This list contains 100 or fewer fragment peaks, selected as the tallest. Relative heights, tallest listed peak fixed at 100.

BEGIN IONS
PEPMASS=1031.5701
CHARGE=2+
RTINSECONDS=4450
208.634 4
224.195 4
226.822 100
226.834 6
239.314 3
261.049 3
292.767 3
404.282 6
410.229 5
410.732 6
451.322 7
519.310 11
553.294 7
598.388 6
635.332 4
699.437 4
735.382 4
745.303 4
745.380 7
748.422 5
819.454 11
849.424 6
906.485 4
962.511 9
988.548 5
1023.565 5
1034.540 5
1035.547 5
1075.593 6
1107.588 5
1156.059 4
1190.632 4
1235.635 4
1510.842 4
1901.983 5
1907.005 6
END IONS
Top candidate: (+304.21)-VDTDNILNSSTFK(+304.21)
How sure: 0.99
Formula: C78[13C]14H150N18[15N]4O30
Theoretical neutral mass: 2061.1239 Da
Cleavages seen: 9 of 12
Precursor neutral mass: 2061.126 Da
Peak identities: 404.282 is b1; 451.322 is y1; 519.310 is b2; 598.388 is y2; 699.437 is y3; 735.382 is b4; 849.424 is b5; 962.511 is b6; 1075.593 is b7

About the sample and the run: Proteins were digested with trypsin. Spectra were acquired on Orbitrap Fusion Lumos.